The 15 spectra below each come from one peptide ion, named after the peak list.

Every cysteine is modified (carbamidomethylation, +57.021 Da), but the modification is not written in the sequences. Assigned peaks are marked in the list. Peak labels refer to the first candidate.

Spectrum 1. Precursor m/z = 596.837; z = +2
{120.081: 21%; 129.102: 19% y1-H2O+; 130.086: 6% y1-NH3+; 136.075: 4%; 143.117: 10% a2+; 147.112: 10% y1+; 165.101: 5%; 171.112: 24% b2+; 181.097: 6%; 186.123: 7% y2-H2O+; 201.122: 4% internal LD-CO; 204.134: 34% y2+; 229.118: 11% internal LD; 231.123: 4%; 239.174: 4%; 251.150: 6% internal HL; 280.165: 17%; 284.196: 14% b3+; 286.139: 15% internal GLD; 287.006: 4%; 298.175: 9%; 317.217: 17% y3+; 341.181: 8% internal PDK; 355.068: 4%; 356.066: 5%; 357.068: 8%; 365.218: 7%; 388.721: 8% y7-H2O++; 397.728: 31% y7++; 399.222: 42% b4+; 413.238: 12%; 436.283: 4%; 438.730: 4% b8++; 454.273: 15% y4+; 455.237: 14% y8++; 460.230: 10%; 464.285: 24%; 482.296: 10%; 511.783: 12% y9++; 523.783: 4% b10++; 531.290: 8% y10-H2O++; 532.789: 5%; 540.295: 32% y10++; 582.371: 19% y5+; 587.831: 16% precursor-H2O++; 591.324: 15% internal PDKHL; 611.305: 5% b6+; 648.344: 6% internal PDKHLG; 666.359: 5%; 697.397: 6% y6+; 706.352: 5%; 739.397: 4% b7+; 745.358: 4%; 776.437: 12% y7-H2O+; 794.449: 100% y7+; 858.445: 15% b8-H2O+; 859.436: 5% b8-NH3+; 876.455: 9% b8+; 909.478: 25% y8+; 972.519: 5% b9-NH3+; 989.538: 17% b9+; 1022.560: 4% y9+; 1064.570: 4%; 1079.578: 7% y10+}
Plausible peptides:
1. LGLDPDKHLGK (0.99)
Formula: C53H89N15O16
Intensity explained: 78%
Bond coverage: 10 of 10
Source protein: Diphthine--ammonia ligase (DPH6, Q7L8W6)
Protein's organism: Homo sapiens

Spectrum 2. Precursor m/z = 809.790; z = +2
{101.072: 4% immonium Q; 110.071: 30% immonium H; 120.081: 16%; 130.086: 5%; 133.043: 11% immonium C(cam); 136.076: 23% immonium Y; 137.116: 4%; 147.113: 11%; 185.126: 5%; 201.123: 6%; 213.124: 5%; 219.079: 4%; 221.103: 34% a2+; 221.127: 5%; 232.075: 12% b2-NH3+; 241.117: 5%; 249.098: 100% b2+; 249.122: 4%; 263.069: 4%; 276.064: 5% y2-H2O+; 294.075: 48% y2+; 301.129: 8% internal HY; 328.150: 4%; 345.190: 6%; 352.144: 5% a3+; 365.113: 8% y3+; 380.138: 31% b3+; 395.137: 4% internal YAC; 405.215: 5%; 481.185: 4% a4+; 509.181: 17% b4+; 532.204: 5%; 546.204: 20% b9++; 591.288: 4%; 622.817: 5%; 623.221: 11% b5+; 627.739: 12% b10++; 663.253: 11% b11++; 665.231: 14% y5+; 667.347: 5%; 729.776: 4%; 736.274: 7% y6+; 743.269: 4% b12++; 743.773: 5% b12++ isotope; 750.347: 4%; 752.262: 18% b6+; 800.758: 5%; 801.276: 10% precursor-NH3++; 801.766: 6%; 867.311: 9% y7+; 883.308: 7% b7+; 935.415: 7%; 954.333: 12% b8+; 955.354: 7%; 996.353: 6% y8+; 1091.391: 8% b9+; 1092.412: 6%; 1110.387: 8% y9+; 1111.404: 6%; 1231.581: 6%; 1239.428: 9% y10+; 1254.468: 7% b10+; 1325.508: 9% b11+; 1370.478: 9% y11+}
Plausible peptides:
1. [-17.0265]-QHMENEMAHYACD (0.99)
Formula: C65H91N19O24S3
Intensity explained: 77%
Bond coverage: 11 of 12
Source protein: Glycine--tRNA ligase (GARS1, P41250)
Protein's organism: Homo sapiens

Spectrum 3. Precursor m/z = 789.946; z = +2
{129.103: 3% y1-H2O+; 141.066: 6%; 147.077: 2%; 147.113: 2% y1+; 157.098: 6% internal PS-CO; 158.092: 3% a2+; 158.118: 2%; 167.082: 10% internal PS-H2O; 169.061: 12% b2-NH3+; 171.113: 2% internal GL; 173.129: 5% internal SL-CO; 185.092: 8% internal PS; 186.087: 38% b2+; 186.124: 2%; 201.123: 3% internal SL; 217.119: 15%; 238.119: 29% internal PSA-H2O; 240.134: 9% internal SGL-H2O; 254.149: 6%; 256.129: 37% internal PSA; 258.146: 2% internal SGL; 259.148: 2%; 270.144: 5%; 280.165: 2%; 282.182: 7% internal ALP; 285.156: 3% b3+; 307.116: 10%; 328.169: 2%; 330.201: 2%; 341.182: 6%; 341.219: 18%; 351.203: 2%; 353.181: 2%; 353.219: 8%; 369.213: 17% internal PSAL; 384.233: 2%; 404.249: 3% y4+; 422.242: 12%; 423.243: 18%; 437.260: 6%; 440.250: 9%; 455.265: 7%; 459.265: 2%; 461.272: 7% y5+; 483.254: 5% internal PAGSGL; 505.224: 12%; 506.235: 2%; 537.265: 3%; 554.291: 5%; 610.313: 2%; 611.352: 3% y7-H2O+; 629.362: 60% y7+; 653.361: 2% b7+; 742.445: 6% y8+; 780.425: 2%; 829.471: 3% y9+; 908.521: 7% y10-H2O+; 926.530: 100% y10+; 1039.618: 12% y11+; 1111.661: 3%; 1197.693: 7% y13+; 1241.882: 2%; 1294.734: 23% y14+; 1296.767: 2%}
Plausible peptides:
1. ANVPSALPSLPAGSGLK (0.99)
Formula: C70H119N19O22
Intensity explained: 71%
Bond coverage: 11 of 16
Source protein: Craniofacial development protein 1 (CFDP1, Q9UEE9)
Protein's organism: Homo sapiens

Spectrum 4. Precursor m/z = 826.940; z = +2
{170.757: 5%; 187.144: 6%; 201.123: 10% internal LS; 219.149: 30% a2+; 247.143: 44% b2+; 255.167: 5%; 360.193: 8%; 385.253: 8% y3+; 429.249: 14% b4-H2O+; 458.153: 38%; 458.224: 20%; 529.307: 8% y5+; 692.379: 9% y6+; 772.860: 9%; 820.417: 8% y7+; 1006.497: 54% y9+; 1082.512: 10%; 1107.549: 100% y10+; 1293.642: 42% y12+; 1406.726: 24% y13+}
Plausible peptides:
1. VFLSVTGEQYGSPIR (0.90)
Formula: C75H117N19O23
Intensity explained: 78%
Bond coverage: 8 of 14
Source protein: Stromal cell-derived factor 2-like protein 1 (SDF2L1, Q9HCN8)
Protein's organism: Homo sapiens

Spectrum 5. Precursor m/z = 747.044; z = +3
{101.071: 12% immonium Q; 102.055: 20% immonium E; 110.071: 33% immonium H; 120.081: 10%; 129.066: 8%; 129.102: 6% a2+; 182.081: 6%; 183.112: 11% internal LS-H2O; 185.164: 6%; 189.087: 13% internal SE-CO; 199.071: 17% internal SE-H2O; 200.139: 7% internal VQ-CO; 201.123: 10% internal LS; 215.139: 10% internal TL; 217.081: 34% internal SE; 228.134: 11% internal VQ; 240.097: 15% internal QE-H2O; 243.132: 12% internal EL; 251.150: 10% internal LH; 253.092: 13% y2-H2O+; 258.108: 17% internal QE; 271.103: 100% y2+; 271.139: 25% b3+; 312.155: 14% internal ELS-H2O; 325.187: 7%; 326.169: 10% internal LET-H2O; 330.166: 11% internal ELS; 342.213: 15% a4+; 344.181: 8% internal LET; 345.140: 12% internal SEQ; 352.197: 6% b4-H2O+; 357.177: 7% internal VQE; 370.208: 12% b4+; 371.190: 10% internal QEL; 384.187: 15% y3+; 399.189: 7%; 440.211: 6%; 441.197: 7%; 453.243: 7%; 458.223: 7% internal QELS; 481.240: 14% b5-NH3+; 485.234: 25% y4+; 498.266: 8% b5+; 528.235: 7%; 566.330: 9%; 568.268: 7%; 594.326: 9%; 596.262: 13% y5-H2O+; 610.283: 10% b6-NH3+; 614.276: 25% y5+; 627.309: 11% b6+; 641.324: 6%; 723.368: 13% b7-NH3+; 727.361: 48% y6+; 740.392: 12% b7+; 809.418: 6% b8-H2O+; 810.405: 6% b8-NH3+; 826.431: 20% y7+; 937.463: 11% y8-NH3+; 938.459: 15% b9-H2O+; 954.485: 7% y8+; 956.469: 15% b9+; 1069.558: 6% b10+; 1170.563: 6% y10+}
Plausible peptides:
1. VGNVQELSELSEQVLETLHD (0.99)
Formula: C95H155N25O37
Intensity explained: 88%
Bond coverage: 14 of 19
Source protein: Collagen alpha-3(VI) chain (COL6A3, P12111)
Protein's organism: Homo sapiens

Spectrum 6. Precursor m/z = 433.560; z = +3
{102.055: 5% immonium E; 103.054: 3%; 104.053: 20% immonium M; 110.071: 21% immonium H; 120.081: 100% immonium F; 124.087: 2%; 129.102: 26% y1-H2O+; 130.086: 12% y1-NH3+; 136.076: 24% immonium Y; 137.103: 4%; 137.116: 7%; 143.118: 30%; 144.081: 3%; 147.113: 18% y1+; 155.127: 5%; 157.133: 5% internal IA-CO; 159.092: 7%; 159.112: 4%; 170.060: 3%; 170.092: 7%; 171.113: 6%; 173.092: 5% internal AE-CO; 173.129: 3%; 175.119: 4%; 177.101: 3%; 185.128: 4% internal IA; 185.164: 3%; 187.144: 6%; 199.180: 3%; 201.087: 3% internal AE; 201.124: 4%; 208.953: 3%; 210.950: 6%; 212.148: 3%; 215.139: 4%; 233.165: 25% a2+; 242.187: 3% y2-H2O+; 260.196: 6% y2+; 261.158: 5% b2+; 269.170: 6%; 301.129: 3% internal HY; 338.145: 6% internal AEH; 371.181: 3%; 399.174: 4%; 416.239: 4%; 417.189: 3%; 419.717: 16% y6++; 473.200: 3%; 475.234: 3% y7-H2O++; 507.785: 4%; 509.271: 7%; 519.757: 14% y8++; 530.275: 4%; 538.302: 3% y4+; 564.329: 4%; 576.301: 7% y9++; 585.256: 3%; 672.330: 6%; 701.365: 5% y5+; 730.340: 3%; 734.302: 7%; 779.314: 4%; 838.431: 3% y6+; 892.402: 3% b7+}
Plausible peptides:
1. FIAEHYMFLK (0.99)
Formula: C64H91N13O14S
Intensity explained: 65%
Bond coverage: 8 of 9
Source protein: Sphingolipid delta(4)-desaturase DES1 (DEGS1, O15121)
Protein's organism: Homo sapiens

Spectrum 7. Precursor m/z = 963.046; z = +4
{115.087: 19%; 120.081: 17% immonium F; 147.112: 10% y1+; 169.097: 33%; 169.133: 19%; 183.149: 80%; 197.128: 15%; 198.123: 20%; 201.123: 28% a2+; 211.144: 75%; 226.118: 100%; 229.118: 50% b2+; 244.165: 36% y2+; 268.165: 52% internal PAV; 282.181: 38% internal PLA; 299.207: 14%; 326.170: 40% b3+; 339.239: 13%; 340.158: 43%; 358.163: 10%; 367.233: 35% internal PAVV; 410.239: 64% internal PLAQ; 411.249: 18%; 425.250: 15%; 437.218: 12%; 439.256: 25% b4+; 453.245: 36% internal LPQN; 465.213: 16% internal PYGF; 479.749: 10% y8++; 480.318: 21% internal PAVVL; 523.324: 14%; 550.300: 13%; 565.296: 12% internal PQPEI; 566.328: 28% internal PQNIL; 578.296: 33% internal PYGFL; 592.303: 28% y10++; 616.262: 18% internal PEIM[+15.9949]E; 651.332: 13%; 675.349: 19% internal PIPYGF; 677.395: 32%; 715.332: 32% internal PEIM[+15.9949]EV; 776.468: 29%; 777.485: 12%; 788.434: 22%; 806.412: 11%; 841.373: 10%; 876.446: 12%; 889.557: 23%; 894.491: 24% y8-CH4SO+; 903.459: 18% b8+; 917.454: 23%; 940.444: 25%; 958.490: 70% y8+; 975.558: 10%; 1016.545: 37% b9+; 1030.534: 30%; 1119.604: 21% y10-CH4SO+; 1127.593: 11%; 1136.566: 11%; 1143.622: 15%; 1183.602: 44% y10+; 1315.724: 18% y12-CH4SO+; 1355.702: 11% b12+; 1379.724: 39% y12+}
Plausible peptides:
1. VEPIPYGFLPQNILPLAQPAVVLPVPQPEIM[+15.9949]EVPK (0.90)
Formula: C183H290N40O48S
Intensity explained: 54%
Bond coverage: 11 of 34
Source protein: Beta-casein (CSN2, P05814)
Protein's organism: Homo sapiens

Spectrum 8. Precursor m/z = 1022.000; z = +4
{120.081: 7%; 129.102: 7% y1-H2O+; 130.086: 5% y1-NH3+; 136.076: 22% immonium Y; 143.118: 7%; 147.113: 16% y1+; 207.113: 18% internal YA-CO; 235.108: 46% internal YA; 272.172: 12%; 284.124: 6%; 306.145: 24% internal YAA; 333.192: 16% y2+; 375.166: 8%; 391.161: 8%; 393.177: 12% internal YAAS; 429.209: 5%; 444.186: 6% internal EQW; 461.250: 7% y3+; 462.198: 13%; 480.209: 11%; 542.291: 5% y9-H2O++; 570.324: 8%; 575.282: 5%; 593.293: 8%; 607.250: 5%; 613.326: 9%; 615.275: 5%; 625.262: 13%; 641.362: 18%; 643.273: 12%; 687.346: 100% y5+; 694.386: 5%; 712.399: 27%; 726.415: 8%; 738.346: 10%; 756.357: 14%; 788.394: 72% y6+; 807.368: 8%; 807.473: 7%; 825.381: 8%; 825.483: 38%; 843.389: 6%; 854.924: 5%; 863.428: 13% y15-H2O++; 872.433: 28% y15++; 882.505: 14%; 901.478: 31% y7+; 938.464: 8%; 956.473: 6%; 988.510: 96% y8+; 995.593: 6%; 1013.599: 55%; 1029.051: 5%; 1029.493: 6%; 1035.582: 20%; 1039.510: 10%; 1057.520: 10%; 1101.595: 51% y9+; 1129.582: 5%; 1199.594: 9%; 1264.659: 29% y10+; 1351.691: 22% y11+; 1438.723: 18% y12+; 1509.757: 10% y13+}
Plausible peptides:
1. KADGSPVNTGVETTTPSKQSNNKYAASSYLSLTPEQWK (0.90)
Formula: C177H278N48O63
Intensity explained: 59%
Bond coverage: 13 of 37
Source protein: Immunoglobulin lambda constant 6 (IGLC6, P0CF74)
Protein's organism: Homo sapiens

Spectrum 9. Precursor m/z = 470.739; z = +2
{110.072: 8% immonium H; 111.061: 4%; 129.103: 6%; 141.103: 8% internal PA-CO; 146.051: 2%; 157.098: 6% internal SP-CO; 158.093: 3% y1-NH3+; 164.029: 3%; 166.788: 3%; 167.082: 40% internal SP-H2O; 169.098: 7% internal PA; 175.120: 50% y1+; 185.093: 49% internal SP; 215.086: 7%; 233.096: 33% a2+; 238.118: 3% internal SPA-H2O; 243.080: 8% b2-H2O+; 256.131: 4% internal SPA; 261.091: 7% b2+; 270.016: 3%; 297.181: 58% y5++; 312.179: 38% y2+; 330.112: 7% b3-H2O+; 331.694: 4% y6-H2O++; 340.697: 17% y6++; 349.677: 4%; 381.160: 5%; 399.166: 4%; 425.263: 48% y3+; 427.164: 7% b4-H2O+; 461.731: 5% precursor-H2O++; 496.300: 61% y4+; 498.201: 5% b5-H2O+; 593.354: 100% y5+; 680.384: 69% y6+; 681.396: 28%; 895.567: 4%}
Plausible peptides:
1. EMSPALHR (0.99)
Formula: C39H65N13O12S
Intensity explained: 90%
Bond coverage: 6 of 7
Source protein: GTP-binding protein Rhes (RASD2, Q96D21)
Protein's organism: Homo sapiens

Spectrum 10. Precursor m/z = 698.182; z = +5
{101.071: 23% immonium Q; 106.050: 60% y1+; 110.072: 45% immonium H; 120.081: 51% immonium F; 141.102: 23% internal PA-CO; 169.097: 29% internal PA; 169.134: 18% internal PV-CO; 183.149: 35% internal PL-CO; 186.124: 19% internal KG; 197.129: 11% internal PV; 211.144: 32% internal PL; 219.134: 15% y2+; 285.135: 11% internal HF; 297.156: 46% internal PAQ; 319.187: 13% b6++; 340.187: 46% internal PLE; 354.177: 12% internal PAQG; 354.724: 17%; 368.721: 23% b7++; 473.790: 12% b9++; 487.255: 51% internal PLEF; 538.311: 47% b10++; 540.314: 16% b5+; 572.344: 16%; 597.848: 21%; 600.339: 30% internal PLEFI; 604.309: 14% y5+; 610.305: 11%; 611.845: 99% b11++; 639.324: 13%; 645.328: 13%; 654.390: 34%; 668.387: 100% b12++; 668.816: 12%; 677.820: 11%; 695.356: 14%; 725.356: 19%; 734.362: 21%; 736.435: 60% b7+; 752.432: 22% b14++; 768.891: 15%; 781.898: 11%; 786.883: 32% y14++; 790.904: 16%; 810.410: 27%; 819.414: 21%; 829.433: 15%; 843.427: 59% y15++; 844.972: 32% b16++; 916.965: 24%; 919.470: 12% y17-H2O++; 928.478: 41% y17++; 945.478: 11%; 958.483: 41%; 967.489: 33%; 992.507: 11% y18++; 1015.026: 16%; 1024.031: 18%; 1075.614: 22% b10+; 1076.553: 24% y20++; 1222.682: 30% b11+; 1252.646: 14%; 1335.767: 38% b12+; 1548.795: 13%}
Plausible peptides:
1. KKGPEPVPLEFIPAQGLLGRPGELCAQHFTLS (0.90)
Formula: C159H252N42O44S
Intensity explained: 73%
Bond coverage: 15 of 31
Source protein: Nucleolar complex protein 4 homolog (NOC4L, Q9BVI4)
Protein's organism: Homo sapiens

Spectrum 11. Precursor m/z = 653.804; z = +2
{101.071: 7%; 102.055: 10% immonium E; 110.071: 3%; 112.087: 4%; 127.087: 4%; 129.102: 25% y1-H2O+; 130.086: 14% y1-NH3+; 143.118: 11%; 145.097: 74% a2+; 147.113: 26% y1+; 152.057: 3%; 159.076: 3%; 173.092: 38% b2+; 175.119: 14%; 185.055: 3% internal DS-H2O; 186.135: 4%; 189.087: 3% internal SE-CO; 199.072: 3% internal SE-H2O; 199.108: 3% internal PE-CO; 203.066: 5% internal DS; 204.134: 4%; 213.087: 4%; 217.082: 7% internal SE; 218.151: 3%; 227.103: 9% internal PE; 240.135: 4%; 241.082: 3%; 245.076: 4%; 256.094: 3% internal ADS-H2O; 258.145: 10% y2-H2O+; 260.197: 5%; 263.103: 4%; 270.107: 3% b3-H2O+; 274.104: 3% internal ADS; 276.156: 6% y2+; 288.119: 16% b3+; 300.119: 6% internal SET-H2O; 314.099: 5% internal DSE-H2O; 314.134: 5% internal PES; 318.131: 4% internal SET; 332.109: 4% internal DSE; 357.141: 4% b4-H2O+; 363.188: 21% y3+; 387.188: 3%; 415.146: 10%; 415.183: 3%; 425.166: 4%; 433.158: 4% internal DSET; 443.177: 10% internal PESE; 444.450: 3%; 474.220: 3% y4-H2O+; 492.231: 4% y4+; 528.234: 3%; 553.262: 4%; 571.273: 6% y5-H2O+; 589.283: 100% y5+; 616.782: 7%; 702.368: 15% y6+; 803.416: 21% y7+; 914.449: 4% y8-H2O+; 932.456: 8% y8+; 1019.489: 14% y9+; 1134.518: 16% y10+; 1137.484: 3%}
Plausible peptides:
1. TADSETLPESEK (0.99)
Formula: C53H87N13O25
Intensity explained: 81%
Bond coverage: 10 of 11
Source protein: DNA repair endonuclease XPF (ERCC4, Q92889)
Protein's organism: Homo sapiens

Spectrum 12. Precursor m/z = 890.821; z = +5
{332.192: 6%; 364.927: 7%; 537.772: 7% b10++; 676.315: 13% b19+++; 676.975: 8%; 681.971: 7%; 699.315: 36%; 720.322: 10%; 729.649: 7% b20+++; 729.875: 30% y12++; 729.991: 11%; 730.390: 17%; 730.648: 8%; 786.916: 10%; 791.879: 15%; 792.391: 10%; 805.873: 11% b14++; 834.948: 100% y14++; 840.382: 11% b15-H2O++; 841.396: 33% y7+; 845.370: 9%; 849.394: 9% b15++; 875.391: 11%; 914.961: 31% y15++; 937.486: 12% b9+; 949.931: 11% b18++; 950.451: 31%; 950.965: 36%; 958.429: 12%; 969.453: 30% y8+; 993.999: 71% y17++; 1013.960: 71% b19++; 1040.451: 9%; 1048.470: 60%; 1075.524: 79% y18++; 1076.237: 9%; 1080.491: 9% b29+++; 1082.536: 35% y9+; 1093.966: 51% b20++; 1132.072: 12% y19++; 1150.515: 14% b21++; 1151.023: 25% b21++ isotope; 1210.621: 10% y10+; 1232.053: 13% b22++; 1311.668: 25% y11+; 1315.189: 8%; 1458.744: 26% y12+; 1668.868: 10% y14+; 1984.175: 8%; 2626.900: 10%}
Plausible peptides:
1. LTGLGHRSDHYNCVSSGGQCLYSACPIFTKIQGTCYRGK with an M+1 precursor (0.90)
Formula: C189H294N58O59S4
Intensity explained: 68%
Bond coverage: 17 of 38
Source protein: Beta-defensin 1 (DEFB1, P60022)
Protein's organism: Homo sapiens

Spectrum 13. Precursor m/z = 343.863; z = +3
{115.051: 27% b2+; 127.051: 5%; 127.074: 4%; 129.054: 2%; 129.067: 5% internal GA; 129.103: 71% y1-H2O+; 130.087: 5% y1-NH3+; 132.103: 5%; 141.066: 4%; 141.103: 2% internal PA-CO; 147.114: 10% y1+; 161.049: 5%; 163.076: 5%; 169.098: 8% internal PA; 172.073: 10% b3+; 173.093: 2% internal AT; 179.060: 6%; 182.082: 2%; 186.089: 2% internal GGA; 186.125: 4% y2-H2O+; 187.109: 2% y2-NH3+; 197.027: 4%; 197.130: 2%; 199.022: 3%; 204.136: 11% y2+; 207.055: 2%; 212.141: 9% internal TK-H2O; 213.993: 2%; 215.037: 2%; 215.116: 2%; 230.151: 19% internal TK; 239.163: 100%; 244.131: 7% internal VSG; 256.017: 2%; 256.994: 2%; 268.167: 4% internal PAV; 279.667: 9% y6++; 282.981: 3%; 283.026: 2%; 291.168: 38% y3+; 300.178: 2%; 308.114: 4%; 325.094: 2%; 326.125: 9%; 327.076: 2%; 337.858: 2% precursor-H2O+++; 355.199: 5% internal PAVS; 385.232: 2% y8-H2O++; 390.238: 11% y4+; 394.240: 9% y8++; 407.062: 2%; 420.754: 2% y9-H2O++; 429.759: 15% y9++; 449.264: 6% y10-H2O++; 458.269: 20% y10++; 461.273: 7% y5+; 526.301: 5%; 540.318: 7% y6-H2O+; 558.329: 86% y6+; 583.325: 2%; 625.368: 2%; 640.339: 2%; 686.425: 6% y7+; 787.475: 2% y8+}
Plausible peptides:
1. GGGATKPAVSGK (0.99)
Formula: C43H76N14O15
Intensity explained: 69%
Bond coverage: 10 of 11
Source protein: Pre-mRNA-splicing factor 38B (PRPF38B, Q5VTL8)
Protein's organism: Homo sapiens

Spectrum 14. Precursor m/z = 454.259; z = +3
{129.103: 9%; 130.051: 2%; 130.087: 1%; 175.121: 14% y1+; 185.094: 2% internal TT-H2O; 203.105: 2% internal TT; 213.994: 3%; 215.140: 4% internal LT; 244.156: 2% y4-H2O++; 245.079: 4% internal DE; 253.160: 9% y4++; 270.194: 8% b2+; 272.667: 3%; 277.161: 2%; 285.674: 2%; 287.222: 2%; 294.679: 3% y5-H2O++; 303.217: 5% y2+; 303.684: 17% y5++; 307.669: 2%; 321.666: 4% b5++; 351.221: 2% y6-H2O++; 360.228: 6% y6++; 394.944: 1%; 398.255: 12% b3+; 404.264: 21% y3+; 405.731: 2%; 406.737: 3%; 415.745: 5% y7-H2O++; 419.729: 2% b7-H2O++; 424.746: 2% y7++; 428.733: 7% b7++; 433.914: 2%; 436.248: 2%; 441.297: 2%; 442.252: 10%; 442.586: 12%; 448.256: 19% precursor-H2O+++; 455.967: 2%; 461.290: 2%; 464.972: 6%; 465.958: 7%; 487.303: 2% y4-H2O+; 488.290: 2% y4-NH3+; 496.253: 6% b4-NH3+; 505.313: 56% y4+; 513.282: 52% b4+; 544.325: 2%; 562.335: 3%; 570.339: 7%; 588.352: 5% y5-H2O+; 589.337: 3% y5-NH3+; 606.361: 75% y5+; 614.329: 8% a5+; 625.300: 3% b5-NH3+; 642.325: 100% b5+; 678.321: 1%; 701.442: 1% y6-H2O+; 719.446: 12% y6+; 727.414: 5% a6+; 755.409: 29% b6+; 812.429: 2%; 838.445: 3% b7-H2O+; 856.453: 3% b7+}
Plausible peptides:
1. RLQDELTTTKR (0.99)
Formula: C56H101N19O20
Intensity explained: 85%
Bond coverage: 9 of 10
Source protein: Protein phosphatase 1 regulatory subunit 21 (PPP1R21, Q6ZMI0)
Protein's organism: Homo sapiens

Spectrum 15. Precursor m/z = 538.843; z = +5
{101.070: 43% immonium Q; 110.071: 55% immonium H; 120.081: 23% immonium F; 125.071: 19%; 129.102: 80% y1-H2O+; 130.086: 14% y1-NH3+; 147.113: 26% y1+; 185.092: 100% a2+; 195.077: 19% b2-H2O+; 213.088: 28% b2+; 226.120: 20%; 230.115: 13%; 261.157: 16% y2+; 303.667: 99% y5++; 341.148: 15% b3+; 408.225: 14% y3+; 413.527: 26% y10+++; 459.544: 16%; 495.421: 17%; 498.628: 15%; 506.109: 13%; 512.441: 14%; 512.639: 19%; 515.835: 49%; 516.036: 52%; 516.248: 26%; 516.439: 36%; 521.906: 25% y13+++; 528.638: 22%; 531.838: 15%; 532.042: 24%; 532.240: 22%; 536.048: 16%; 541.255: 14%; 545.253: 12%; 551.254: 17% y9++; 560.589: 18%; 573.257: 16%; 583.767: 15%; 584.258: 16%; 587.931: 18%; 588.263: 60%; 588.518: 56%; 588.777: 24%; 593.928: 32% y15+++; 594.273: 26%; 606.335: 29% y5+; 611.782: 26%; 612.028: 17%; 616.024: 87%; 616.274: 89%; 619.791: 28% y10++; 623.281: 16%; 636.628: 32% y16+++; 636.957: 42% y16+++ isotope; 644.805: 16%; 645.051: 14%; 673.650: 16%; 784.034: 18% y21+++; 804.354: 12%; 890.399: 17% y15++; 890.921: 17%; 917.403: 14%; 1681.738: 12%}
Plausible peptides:
1. DPQGDAAQKTDTSHHDQDHPTFNK (0.90)
Formula: C111H164N36O43
Intensity explained: 44%
Bond coverage: 11 of 23
Source protein: Alpha-1-antitrypsin (SERPINA1, P01009)
Protein's organism: Homo sapiens

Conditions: Biological source: Homo sapiens. Fragment ions were generated by HCD.